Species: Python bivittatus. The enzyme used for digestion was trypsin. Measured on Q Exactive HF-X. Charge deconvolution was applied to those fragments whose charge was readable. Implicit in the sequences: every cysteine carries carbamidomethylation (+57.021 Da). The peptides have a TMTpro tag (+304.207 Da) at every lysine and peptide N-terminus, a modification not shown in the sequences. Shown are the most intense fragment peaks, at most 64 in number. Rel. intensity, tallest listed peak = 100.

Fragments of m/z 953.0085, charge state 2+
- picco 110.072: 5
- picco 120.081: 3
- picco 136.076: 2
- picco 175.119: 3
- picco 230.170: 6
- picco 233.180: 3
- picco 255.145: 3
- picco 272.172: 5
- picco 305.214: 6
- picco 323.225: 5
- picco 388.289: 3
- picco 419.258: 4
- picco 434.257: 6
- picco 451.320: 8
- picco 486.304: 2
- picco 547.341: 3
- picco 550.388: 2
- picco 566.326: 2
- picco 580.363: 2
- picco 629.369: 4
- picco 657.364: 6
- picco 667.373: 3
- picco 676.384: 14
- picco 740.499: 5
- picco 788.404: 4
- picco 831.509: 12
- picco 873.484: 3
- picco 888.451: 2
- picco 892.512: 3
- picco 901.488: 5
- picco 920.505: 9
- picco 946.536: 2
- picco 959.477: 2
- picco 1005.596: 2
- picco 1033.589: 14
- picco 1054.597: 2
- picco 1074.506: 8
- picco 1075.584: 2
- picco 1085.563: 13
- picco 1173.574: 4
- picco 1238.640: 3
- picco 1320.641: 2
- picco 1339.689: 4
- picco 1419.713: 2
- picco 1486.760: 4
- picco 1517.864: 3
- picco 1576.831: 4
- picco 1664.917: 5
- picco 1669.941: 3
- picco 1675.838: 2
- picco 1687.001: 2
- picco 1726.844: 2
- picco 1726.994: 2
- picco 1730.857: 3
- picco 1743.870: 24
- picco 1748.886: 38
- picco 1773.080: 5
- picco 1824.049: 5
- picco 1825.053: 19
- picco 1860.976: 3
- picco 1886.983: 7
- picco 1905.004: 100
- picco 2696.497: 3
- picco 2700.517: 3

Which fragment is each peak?
- 175.119: y1 +R
- 272.172: y2 +P
- 486.304: y4 +TI
- 831.509: y7 +VFV
- 946.536: y8 +D
- 1075.584: y9 +E
- 1238.640: y10 +Y
- 1339.689: y11 +T
- 1486.760: y12 +F
- 419.258: b1 +N
- 566.326: b2 +F
- 667.373: b3 +T
- 959.477: b5 +YE
- 1074.506: b6 +D
- 1173.574: b7 +V
- 1320.641: b8 +F
- 1419.713: b9 +V
- 255.145: y2-NH3
- 1905.004: prec
- 120.081: imm(F)
- 136.076: imm(Y)
- 305.214: intact tag

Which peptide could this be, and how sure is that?
NFTYEDVFVTIPR [firm]

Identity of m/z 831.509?
The peak at m/z 831.509 is the ion y7, which here means the last 7 residues (VFVTIPR), charge 1+.

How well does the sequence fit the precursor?
Compared with the calculated m/z (953.0075), the error amounts to +1.0 ppm.

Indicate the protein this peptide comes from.
NADH dehydrogenase [ubiquinone] 1 alpha subcomplex subunit 9, mitochondrial (NDUFA9, A0A9F5J0N8), residues 136 to 148.